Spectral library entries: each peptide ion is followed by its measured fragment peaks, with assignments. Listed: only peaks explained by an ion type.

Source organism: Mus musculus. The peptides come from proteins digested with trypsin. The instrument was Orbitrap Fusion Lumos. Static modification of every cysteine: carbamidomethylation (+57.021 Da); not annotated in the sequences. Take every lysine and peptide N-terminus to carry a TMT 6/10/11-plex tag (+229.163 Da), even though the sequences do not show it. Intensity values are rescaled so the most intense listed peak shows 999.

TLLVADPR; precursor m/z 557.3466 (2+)
(175.119,292) y(1)|(230.171,126) whole tag|(254.161,42) y(2)-H2O|(255.146,67) y(2)-NH3|(272.172,999) y(2)|
(303.223,28) a(1)|(331.219,165) b(1)|(416.309,43) a(2)|(444.303,150) b(2)|(529.392,37) a(3)|
(656.456,77) b(4)|(727.493,63) b(5)|(842.520,177) b(6)
Probability: 99%